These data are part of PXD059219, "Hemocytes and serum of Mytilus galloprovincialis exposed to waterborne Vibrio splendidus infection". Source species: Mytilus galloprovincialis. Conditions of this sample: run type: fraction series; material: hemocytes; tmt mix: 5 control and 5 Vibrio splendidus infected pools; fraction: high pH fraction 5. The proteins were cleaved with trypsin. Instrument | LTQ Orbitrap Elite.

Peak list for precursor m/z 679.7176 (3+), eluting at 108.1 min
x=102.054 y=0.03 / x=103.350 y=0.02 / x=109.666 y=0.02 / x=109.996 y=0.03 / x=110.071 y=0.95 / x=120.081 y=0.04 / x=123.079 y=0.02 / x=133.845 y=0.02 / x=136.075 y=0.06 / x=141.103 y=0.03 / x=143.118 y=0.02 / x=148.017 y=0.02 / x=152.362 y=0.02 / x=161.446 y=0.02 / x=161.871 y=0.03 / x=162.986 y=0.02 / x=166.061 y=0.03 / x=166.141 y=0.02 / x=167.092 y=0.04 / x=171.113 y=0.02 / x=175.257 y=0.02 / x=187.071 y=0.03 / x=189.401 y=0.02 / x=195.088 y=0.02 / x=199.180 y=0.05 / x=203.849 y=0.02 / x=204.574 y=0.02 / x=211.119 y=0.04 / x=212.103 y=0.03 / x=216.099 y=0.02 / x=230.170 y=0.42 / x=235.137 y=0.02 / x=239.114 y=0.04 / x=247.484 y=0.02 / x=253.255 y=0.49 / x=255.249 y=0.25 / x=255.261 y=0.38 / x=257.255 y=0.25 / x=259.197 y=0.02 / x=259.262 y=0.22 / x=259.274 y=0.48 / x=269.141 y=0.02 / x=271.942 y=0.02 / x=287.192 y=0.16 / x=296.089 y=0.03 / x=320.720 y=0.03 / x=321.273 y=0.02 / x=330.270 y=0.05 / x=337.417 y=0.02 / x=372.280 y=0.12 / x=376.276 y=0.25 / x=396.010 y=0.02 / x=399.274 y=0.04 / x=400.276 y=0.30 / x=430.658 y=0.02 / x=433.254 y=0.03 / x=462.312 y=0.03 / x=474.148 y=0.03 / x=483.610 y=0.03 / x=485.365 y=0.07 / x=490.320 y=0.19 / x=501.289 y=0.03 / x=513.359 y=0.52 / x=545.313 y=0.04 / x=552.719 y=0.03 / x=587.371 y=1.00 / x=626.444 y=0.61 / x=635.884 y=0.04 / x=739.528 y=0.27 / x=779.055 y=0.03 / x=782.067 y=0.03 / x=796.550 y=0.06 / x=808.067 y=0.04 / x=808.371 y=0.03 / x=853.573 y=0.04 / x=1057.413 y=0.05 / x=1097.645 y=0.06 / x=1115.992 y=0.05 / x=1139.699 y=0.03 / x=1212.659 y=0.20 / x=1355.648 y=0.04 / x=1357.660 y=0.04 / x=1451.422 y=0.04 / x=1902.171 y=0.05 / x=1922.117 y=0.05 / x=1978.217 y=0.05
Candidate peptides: {"[TMT6plex]-GIILIGGEDDTHPNK[TMT6plex]": "99%"}
Modified residues: a TMT 6/10/11-plex tag on the N-terminus and a TMT 6/10/11-plex tag on K15; Chemical formula: C84[13C]8H151N21[15N]2O28; Calculated monoisotopic mass: 2036.1308 Da; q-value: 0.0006; Protein match: PITH domain-containing protein (MGAL_10B063824, A0A8B6E2U6); Species: Mytilus galloprovincialis
What each peak is: y1+ = 376.276 | y2+ = 490.320 | y3+ = 587.371 | b1+ = 287.192 | b2+ = 400.276 | b3+ = 513.359 | b4+ = 626.444 | b5+ = 739.528 | b6+ = 796.550 | b7+ = 853.573 | b9+ = 1097.645 | b10+ = 1212.659 | a1+ = 259.197 | a2+ = 372.280 | a3+ = 485.365 | int(IG-CO) = 143.118 | int(IG) = 171.113 | int(GE) = 187.071 | int(TH-CO) = 211.119 | int(PN) = 212.103 | int(TH) = 239.114 | immonium E = 102.054 | immonium H = 110.071 | tag ion = 230.170